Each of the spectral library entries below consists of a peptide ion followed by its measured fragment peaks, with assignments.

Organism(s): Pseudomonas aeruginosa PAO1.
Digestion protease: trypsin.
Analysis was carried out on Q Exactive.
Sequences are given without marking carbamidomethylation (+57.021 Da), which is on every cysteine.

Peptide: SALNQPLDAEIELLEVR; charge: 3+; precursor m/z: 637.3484
157.133|41
158.092|7 "y1-NH3"
159.076|9 "b2"
175.118|54 "y1"
183.149|8 "int(PL-CO)"
197.128|9
201.085|7 "int(AE)"
201.124|8
211.144|12 "int(PL)"
215.138|16 "int(EI-CO)"
226.080|8
226.119|8 "int(QP)"
243.108|12 "int(NQ)"
243.132|30 "int(EI)"
245.127|8
257.158|11 "y2-NH3"
274.187|63 "y2"
326.168|18 "int(PLD)"
368.193|10 "b4-H2O"
403.228|56 "y3"
514.259|17 "b5"
516.312|47 "y4"
526.249|15 "int(PLDAE)"
548.312|14
572.349|33
629.399|65 "y5"
687.369|33
704.361|11
758.445|67 "y6"
759.435|58
778.890|15
786.441|17
864.917|100
871.513|17 "y7"
917.420|36
1001.540|13
1040.505|14
1158.475|14
Estimated probability: 99%

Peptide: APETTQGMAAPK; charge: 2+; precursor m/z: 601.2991
169.097|47 "b2"
175.119|6
186.087|6 "int(QG)"
199.108|32 "int(PE-CO)"
226.154|15 "y2-H2O"
227.102|41 "int(PE)"
244.165|100 "y2"
273.133|7
284.102|11
298.139|12 "b3"
301.129|71
310.140|10 "int(PET-H2O)"
315.201|31 "y3"
328.151|9 "int(PET)"
386.239|9 "y4"
400.198|9
556.770|10 "y11-H2O++"
557.274|28 "y6-NH3"
565.780|51 "y11++"
570.349|50
574.296|23 "y6"
644.408|10
685.316|11 "b7"
687.339|96
702.361|13 "y7"
727.451|15
761.602|9
802.371|14
803.396|15 "y8"
804.406|23
826.516|9
901.437|26
902.442|27
904.448|49 "y9"
1011.586|13
1033.500|63 "y10"
Estimated probability: 99%

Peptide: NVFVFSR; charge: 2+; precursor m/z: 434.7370
158.092|7 "y1-NH3"
169.098|8
170.062|5
175.118|43 "y1"
179.081|5
186.123|98 "a2"
186.137|6
195.075|5
201.123|6
214.118|6 "b2"
219.149|9 "int(VF-CO)"
245.124|8 "y2-NH3"
247.143|14 "int(VF)"
261.156|7
262.153|7 "y2"
288.205|7
372.188|7
392.195|7 "y3-NH3"
400.174|7
409.221|12 "y3"
415.197|11
508.284|38 "y4"
655.353|100 "y5"
660.331|9
Estimated probability: 99%

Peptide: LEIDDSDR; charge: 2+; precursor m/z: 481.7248
158.092|6 "y1-NH3"
175.119|46 "y1"
197.127|11
199.180|10
215.138|92 "a2"
243.133|55 "b2"
244.164|20
298.103|8
353.832|6
377.176|43 "y3"
425.827|7
492.204|27 "y4"
607.233|53 "y5"
720.314|100 "y6"
734.366|10
849.358|27 "y7"
Estimated probability: 99%

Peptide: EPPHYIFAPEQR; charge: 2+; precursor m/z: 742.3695
175.118|14 "y1"
181.097|12
199.107|16 "a2"
207.124|33 "int(PH-CO)"
212.139|9
235.119|56 "int(PH)"
303.178|39 "y2"
306.145|12 "b3-H2O"
415.208|34
443.205|52 "b4-H2O"
529.271|31 "y4"
578.271|34
600.311|34 "y5"
606.265|33 "b5-H2O"
635.746|13
677.850|18 "y11++"
719.351|14 "b6-H2O"
723.839|12
733.369|14 "precursor-H2O++"
733.862|34 "precursor-NH3++"
747.375|71 "y6"
860.460|100 "y7"
861.475|15
1023.529|70 "y8"
1160.584|47 "y9"
1257.638|47 "y10"
1258.635|60 "y10 M+1"
Estimated probability: 99%